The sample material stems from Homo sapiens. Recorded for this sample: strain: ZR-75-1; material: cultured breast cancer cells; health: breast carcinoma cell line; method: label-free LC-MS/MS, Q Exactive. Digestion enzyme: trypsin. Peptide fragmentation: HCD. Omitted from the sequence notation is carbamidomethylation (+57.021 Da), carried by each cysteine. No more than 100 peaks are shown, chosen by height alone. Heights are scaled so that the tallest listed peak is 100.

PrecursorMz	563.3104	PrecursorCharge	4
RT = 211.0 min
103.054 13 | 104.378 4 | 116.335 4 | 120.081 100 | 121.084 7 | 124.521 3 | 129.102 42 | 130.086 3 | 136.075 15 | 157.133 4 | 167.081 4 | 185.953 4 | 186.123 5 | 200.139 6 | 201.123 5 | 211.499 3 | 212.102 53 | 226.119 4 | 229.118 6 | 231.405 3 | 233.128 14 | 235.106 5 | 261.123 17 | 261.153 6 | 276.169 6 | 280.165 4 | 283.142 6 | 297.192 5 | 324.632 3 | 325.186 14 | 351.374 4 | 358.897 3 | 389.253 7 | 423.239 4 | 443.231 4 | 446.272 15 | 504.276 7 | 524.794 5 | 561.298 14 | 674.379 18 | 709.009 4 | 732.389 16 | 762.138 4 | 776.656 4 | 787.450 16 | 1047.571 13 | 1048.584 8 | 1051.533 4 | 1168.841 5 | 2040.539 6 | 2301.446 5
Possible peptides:
1) FKLDLDFPNLPYLLDGKNK | 99%
Calculated monoisotopic mass: 2249.2096 Da
Precursor error: +1.3 ppm
Intensity explained: 75%
Bonds covered: 10 of 18
Taxon: Homo sapiens
Observed mass: 2249.212 Da
Stretches of unproven order: F1-K2, L5-D6, F7-L10, P11-Y12, G16-K17, N18-K19
Annotation: imm. F at 120.081, imm. F isotope at 121.084, y1-H2O at 129.102, y1-NH3 at 130.086, imm. Y at 136.075, b3-H2O++ at 186.123, LD-CO internal at 201.123, PN internal at 212.102, LD internal at 229.118, PY-CO internal at 233.128, PY internal at 261.123, y2 at 261.153, b2 at 276.169, PNL internal at 325.186, b3 at 389.253, y4 at 446.272, b4 at 504.276, y5 at 561.298, y6 at 674.379, b6 at 732.389, y7 at 787.450, y9 at 1047.571